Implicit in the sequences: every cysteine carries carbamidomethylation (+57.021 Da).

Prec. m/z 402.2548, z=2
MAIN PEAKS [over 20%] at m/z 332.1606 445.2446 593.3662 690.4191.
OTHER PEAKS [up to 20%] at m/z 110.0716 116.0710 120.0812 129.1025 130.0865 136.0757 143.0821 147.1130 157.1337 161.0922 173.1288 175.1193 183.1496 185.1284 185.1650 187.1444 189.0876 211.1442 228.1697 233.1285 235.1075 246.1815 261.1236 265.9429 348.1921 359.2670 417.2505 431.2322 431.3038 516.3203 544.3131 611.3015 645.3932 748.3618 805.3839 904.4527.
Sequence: IPYAIVK
Conf.: 0.99
Runners-up: none found
Modifications: none; Formula: C40H66N8O9; Monoisotopic mass: 802.4953 Da; Explained intensity: 85%; Protein: 60S ribosomal protein L7a (Tb08.29O4.590, Q57VM1); Location: 188-194; Residues the ladder does not order: Y3-A4
Labelled peaks: y1-H2O at 129.1025 | y1-NH3 at 130.0865 | immonium Y at 136.0757 | y1 at 147.1130 | int(AI-CO) at 157.1337 | a2 at 183.1496 | int(AI) at 185.1284 | b2 at 211.1442 | y2-H2O at 228.1697 | int(PY-CO) at 233.1285 | int(YA) at 235.1075 | y2 at 246.1815 | int(PY) at 261.1236 | int(PYA) at 332.1606 | int(YAI) at 348.1921 | y3 at 359.2670 | a4 at 417.2505 | b4 at 445.2446 | int(PYAIV) at 544.3131 | y5 at 593.3662 | y6 at 690.4191

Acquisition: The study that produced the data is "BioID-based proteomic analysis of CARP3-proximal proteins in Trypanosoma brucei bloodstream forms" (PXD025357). Derived from Trypanosoma brucei. Experimental condition: material: cells; time: bloodstream form. The digest was prepared with trypsin. Data were collected on Q Exactive. Where isotope peaks gave a fragment's charge, it was converted to its singly charged m/z.